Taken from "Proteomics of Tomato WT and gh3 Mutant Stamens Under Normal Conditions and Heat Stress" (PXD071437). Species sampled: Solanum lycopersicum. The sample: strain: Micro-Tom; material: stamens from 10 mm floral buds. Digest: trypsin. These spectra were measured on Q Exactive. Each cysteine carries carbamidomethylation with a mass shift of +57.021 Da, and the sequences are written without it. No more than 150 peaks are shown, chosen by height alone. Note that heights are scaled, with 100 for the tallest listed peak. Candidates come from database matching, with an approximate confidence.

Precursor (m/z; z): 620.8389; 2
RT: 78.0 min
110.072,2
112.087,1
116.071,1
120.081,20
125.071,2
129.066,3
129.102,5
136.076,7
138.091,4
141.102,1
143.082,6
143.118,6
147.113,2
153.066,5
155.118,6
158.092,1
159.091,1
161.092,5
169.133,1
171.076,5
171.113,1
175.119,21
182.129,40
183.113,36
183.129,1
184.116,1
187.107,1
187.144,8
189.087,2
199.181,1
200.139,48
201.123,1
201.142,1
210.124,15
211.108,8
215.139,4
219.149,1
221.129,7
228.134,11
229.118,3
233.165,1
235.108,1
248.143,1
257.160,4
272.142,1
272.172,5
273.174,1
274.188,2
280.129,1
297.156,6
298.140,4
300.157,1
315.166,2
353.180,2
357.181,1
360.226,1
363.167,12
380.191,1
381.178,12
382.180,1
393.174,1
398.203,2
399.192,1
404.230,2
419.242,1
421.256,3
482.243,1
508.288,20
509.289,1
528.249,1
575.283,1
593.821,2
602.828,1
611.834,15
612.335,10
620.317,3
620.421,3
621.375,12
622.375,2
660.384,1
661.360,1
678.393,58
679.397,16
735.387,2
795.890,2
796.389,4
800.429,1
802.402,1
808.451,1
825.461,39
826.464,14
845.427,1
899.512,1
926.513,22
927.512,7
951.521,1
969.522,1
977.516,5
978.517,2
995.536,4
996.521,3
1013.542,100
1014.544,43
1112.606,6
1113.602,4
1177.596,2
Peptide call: QVSTFGLSFVR
Assignment confidence: almost certain
Calculated monoisotopic mass: 1239.6612 Da
Protein match: Phosphoenolpyruvate carboxylase (A0A3Q7IBX1)
Species: Solanum lycopersicum
Observed mass: 1239.663 Da
Explained peaks:
y9 1013.542
y6 678.393
a2 200.139
y9+i 1014.544
y7 825.461
int. LS-H2O 183.113
y8 926.513
y1 175.119
F immonium 120.081
y4 508.288
y6+i 679.397
b2-H2O 210.124
p-H2O^2 611.834
y7+i 826.464
b2 228.134
p-H2O^2+i 612.335
b2-NH3 211.108
y8+i 927.512
int. GL-CO 143.118
y10 1112.606
b3-H2O 297.156
int. ST-H2O 171.076
int. ST-CO 161.092
b3-NH3 298.140
y2-NH3 257.160
y9-H2O 995.536
y10+i 1113.602
y3 421.256
y9-NH3 996.521
b3 315.166
int. ST 189.087
y3-NH3 404.230
y2 274.188
b4-H2O 398.203
y6-NH3 661.360
int. LS 201.123
y6-H2O 660.384
y4+i 509.289
b8-H2O 802.402
a2+i 201.142
int. STFG 393.174
int. GL 171.113
int. SF 235.108
y1-NH3 158.092
int. VS 187.107
int. LS-H2O+i 184.116
R-NH3 immonium 112.087